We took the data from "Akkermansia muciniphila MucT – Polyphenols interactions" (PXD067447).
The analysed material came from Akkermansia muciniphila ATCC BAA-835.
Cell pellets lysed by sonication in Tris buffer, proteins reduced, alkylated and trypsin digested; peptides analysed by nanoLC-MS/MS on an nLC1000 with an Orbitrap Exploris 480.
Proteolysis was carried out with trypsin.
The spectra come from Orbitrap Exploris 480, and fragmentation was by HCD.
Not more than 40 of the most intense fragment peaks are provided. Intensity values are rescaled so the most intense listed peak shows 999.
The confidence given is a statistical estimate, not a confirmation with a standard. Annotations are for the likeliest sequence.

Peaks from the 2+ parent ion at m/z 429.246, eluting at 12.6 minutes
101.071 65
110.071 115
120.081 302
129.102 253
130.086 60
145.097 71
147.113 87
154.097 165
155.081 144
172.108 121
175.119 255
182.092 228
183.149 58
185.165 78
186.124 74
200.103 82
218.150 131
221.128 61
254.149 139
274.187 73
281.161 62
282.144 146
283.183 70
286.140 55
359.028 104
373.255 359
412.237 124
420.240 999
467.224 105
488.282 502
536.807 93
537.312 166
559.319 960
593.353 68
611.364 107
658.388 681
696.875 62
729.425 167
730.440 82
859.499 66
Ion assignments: 175.119 (y1 +R); 274.187 (y2 +V); 373.255 (y3 +V); 488.282 (y4 +D); 559.319 (y5 +A); 658.388 (y6 +V); 729.425 (y7 +A); 200.103 (b2 +QA); 182.092 (b2-H2O); 281.161 (b3-H2O); 282.144 (b3-NH3); 467.224 (b5-H2O); 101.071 (a1); 172.108 (a2); 420.240 (precursor-H2O^2+); 286.140 (int VAD)
Candidates:
- QAVADVVR	very high, 99%
Chemical formula: C36H64N12O12; Theoretical neutral mass: 856.4767 Da; Explained intensity: 64%; From protein: NADH-quinone oxidoreductase subunit C (nuoC, B2UPT7); Position in protein: 41-48; Taxon: Akkermansia muciniphila; Measured neutral mass: 856.477 Da